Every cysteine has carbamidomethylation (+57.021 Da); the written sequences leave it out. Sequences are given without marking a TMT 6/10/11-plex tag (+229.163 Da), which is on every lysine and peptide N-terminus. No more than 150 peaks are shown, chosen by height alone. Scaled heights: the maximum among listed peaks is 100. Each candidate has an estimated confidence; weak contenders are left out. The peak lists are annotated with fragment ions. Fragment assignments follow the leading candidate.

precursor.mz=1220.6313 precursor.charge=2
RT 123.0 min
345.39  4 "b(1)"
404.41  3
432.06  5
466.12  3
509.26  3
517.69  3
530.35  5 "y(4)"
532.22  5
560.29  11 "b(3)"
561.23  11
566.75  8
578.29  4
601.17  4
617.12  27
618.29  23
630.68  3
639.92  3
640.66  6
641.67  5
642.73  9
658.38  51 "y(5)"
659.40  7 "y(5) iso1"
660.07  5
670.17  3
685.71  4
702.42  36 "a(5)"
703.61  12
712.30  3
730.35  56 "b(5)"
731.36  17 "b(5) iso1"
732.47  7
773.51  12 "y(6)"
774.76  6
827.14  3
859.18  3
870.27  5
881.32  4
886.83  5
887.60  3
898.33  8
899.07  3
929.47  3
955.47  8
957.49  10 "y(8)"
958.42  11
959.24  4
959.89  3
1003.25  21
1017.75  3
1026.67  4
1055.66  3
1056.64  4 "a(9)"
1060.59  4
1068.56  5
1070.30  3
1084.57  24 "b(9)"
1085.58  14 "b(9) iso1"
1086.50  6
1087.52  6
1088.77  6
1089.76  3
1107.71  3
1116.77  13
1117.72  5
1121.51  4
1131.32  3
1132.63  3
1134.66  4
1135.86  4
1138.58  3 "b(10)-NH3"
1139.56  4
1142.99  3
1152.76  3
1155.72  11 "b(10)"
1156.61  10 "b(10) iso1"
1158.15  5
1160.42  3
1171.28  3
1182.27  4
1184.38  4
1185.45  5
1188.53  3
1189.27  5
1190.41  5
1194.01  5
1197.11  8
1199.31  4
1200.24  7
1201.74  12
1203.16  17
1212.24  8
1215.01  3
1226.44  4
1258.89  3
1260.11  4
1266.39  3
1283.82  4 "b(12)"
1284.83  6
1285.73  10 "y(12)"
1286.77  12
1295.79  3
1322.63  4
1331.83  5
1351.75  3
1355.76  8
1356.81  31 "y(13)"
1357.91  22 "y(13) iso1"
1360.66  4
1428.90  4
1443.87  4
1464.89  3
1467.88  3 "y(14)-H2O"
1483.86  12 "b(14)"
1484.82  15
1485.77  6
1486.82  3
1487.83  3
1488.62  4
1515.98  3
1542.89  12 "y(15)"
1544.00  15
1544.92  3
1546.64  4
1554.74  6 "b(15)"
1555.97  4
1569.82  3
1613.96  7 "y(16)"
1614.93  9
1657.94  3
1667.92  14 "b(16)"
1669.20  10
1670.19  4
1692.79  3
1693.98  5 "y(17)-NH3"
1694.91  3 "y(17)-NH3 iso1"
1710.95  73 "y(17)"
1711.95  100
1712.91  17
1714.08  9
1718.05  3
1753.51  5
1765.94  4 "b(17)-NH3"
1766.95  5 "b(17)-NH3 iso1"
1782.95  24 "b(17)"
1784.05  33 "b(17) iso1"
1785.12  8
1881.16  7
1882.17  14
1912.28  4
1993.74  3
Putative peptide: DSQGLPAGEAAGAEAIDQLELR (confidence 99%)
Mods: only the fixed ones | Formula: C100[13C]4H171N28[15N]O38 | Theoretical neutral mass: 2439.2444 Da | Precursor error: +1.5 ppm | Matched intensity: 41% | Bonds covered: 13 of 21 | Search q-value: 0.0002 | From protein: Signal recognition particle subunit SRP72 (PAPYR_2409, A0ABQ8UQB0) | Organism: Paratrimastix pyriformis | Measured neutral mass: 2439.248 Da | Order not shown by the fragments: S2-Q3, G4-L5, G8-E9, A11-G12, A13-E14, L19-R22

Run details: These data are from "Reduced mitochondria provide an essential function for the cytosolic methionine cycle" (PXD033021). Organism of origin: Paratrimastix pyriformis. The sample: material: cells; tmt channels: differential centrifugation subcellular fractions (LOPIT). Proteolysis: trypsin. The measurements used Orbitrap Fusion as the mass spectrometer and CID for fragmentation. Low-resolution MS/MS; allow 0.5 m/z on fragment masses.